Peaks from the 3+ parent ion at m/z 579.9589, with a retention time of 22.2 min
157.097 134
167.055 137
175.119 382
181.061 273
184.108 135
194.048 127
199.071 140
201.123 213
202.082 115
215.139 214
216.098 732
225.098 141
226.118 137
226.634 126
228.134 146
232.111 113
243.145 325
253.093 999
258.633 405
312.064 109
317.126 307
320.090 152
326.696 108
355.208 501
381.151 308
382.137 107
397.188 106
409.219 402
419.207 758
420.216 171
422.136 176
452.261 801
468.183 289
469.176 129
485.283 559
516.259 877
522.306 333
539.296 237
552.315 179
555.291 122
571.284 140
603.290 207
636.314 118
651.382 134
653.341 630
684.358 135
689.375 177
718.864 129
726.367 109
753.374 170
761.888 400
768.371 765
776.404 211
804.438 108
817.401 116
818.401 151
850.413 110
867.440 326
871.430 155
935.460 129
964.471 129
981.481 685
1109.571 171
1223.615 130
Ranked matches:
1. SQADINKNVDMIYAR (high, 99%)
Formula: C73H120N22O25S | Mass error: +1.9 ppm | Share of listed intensity explained: 35% | Precursor neutral mass: 1736.855 Da | Order taken from the database: S1-Q2, D4-I5, Y13-A14
Annotated peaks:
  175.119 y1
  199.071 b2-17
  216.098 b2
  409.219 y3
  522.306 y4
  555.291 y9^2
  636.314 y5-17
  653.341 y5
  726.367 y12^2
  753.374 y13-17^2
  761.888 y13^2
  768.371 y6
  817.401 y14-17^2
  850.413 y7-17
  867.440 y7
  871.430 b8
  981.481 y8
  1109.571 y9
  1223.615 y10

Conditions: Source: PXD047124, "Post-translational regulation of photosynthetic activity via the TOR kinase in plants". Sample from Nicotiana benthamiana. The sample: material: leaf; treatment: AZD-8055 (TOR inhibitor); dose: 10 µM. The peptides come from proteins digested with trypsin. Setup: Q Exactive, HCD.